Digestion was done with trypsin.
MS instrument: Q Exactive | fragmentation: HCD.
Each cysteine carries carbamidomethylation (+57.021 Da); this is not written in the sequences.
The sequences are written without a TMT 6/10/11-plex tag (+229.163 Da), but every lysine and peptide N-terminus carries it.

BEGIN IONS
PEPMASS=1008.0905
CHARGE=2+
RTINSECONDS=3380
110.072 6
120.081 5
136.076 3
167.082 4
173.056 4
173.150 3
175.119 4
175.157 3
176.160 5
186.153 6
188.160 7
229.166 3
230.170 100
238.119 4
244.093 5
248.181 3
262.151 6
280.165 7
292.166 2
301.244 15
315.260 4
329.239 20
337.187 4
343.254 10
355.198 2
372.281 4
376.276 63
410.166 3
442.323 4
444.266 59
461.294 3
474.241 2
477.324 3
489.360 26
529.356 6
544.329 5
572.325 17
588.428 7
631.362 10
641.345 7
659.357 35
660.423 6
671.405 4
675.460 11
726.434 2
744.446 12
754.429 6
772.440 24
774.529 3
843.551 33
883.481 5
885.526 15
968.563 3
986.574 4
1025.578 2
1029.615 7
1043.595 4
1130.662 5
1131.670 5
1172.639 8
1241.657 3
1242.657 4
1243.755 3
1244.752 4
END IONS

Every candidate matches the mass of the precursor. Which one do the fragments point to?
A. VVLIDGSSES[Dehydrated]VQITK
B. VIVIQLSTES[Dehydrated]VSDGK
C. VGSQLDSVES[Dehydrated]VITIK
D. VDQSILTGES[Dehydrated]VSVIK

Candidate D, VDQSILTGES[Dehydrated]VSVIK. Compare the matched b and y ions: 3 for A, 3 for B, 3 for C and 19 for D.

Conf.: very likely
Labelled peaks: 230.17 intact tag, 376.28 y1, 444.27 b2, 659.36 b4, 843.55 y6, 489.36 y2, 772.44 b5, 329.24 b1, 572.33 b3, 301.24 a1, 885.53 b6, 744.45 a5, 675.46 y4, 631.36 a4, 1172.64 b9, 588.43 y3, 641.35 b4-H2O, 1029.62 y8, 754.43 b5-H2O, 544.33 a3, 244.09 DQ internal, 1131.67 y9 M+1, 1130.66 y9, 986.57 b7, 1244.75 y10 M+1, 1043.60 b8, 1242.66 b10 M+1, 774.53 y5, 1243.76 y10, 968.56 b7-H2O, 1241.66 b10, 355.20 S[Dehydrated]VSV internal, 1025.58 b8-H2O